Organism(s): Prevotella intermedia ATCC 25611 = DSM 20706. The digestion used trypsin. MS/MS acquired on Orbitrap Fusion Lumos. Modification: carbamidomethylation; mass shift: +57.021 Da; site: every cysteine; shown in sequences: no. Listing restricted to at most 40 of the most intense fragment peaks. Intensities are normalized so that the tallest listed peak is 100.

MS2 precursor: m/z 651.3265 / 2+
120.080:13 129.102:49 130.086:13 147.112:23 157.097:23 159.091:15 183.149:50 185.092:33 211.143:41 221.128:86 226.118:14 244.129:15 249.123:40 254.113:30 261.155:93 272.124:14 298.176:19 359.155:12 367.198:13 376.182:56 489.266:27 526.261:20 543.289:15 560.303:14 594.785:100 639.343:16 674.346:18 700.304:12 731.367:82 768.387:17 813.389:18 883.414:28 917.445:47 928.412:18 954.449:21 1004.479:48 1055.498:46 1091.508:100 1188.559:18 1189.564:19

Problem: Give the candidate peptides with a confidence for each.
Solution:
1) LPSSWGNAIDNK - almost certain, 99%

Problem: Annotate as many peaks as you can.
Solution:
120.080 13 ?
129.102 49 y1-H2O
130.086 13 y1-NH3
147.112 23 y1
157.097 23 int PS-CO
159.091 15 immonium W
183.149 50 a2
185.092 33 int PS
211.143 41 b2
221.128 86 ?
226.118 14 ?
244.129 15 y2-NH3
249.123 40 ?
254.113 30 int PSS-H2O
261.155 93 y2
272.124 14 int PSS
298.176 19 b3
359.155 12 y3-NH3
367.198 13 b4-H2O
376.182 56 y3
489.266 27 y4
526.261 20 ?
543.289 15 ?
560.303 14 y5
594.785 100 y11^2
639.343 16 ?
674.346 18 y6
700.304 12 ?
731.367 82 y7
768.387 17 ?
813.389 18 b8
883.414 28 ?
917.445 47 y8
928.412 18 ?
954.449 21 ?
1004.479 48 y9
1055.498 46 ?
1091.508 100 y10
1188.559 18 y11
1189.564 19 y11 iso1